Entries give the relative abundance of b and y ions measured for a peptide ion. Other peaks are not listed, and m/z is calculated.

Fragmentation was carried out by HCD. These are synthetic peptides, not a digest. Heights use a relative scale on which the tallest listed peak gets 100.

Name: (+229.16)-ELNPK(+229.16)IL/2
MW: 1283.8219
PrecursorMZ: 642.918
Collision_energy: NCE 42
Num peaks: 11
245.186 2 y2
359.213 100 b1
472.297 48 b2
520.829 38 b5 2+
577.371 9 b6 2+
586.340 82 b3
602.444 7 y3
683.393 6 b4
699.497 67 y4
813.540 12 y5
926.624 8 y6

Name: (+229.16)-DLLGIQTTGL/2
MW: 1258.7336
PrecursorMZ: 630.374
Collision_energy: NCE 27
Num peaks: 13
132.102 7 y1
189.123 14 y2
290.171 28 y3
391.219 13 y4
458.281 6 b2
519.277 6 y5
571.365 27 b3
628.387 67 b4
741.471 100 b5
869.529 76 b6
970.577 30 b7
1071.625 6 b8
1128.646 7 b9

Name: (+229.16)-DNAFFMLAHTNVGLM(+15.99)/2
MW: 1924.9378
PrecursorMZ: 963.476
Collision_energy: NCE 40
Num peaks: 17
166.053 26 y1
279.137 7 y2
336.159 3 y3
345.197 19 b1
435.227 4 y4
459.240 18 b2
530.277 42 b3
638.821 8 b9 2+
677.346 76 b4
689.345 10 b10 2+
746.366 6 b11 2+
787.377 2 y7
795.900 2 b12 2+
824.414 100 b5
955.455 89 b6
1068.539 45 b7
1139.576 43 b8